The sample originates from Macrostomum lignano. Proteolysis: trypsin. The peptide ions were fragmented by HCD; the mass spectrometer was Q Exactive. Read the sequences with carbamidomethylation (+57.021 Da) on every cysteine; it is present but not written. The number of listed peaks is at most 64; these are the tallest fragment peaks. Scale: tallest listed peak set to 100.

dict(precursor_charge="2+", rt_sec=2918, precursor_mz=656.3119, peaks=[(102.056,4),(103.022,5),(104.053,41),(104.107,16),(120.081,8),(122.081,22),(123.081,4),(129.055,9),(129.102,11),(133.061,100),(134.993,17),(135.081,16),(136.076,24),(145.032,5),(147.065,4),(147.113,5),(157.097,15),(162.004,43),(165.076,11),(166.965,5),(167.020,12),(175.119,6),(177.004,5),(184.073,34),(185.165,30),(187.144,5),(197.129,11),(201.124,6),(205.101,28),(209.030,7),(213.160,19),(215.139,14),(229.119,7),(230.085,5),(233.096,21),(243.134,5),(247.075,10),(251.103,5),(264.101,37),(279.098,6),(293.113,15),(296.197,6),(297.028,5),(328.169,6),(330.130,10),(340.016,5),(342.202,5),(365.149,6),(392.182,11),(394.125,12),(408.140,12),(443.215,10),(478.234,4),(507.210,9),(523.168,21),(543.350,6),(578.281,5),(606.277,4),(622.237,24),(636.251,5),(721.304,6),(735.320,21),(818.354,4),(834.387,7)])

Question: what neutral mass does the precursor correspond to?
Using (m/z − 1.00728) × 2, the mass is 1310.609 Da.

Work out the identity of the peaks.
y1 at 133.061, y2 at 264.101, y3 at 365.149, y4 at 478.234, b2 at 213.160, b4 at 443.215, b5 at 606.277, b6 at 735.320, b7 at 834.387, y2-NH3 at 247.075, a2 at 185.165, a5 at 578.281, int VDD at 330.130, int EVL at 342.202, int YEV at 392.182, int DDY at 394.125, int DYE at 408.140, int DYEV at 507.210, int DDYE at 523.168, Imm-E at 102.056, Imm-M at 104.053, Imm-Y at 136.076

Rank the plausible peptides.
IVDDYEVLTMN
Chance of being right: 99%
Other possibilities: none close

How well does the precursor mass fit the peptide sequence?
Calculated m/z 656.3105 implies an error of +2.2 ppm.